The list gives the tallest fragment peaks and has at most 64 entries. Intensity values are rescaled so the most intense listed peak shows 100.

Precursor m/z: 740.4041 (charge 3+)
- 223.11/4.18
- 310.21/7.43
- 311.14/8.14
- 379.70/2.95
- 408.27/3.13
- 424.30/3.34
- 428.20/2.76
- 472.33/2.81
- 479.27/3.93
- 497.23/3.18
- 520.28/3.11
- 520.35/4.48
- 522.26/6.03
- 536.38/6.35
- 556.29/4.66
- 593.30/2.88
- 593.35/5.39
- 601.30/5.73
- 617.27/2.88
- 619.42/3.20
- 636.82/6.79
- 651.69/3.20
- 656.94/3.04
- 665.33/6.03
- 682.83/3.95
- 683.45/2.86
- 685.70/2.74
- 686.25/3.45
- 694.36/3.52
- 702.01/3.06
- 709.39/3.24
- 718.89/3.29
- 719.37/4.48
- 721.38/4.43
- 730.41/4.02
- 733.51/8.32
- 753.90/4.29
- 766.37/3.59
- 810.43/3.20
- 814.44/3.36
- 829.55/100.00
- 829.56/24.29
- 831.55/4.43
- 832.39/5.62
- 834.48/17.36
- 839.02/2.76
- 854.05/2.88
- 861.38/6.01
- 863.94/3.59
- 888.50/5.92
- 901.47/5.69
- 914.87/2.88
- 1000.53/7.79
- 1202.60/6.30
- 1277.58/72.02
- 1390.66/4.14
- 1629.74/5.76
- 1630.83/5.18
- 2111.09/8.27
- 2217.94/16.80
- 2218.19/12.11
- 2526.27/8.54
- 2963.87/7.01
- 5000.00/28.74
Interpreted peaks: y(4) at 520.35; y(5) at 619.42; y(5) 2+ at 310.21; y(7) at 829.55; b(2) at 311.14; b(11) at 1277.58; b(12) at 1390.66; internal PIVII at 536.38; internal PIVIIF at 683.45
Top candidate: YFLAHNSLTDDIPIVIIFK
Posterior probability: 90%
Modified residues: none
Molecular formula: C107H163N23O28
Monoisotopic mass: 2218.2038 Da
Error: -6.0 ppm
Backbone bonds with an ion: 5 of 18

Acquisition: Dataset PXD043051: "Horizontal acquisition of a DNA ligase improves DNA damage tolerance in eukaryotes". Sample origin: Adineta vaga. Experimental condition: material: whole animal soluble protein extract. The protease here was trypsin. Instrument for these spectra: timsTOF Pro.